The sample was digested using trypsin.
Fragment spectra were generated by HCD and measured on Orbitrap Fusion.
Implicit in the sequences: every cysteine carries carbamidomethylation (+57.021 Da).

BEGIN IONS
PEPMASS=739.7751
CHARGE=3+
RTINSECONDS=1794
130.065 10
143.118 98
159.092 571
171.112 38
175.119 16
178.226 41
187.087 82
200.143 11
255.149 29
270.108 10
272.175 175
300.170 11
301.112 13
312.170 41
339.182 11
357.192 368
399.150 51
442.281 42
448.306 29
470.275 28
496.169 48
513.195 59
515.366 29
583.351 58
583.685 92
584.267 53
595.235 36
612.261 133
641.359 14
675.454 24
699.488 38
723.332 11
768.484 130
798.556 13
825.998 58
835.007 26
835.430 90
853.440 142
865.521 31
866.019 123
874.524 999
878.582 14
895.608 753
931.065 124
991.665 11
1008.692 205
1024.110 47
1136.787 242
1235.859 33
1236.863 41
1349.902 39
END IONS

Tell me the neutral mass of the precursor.
That works out to 2216.303 Da: (m/z − 1.00728) × 3.

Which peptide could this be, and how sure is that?
GIWIPDGENVKIPVAIKVLR
Assignment confidence: 99%

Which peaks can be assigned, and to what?
a2 143.12 | imm(W) 159.09 | b2 171.11 | y1 175.12 | int. PDG 270.11 | int. IW-CO 272.18 | int. IW 300.17 | int. GEN 301.11 | b3-H2O 339.18 | b3 357.19 | int. PDGE 399.15 | a4 442.28 | y8++ 448.31 | b4 470.28 | int. PDGEN 513.20 | y4 515.37 | int. PDGENV 612.26 | y12++ 675.45 | y6 699.49 | y14++ 768.48 | y7 798.56 | y15++ 826.00 | y16-H2O++ 865.52 | y16++ 874.52 | y8-NH3 878.58 | y8 895.61 | y17++ 931.07 | y9-NH3 991.67 | y9 1008.69 | y18++ 1024.11 | y10 1136.79 | y11 1235.86 | y11 isotope 1236.86 | y12 1349.90

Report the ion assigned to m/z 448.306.
The ion observed at m/z 448.306 is y8++. It represents the last 8 residues (PVAIKVLR), charge 2+.

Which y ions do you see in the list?
y1, y4, y6, y7, y8, y9, y10, y11, y12, y14, y15, y16, y17 and y18.

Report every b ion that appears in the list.
b2, b3 and b4.

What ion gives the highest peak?
m/z 874.524 is assigned as y16++, that is, the last 16 residues (PDGENVKIPVAIKVLR), charge 2+.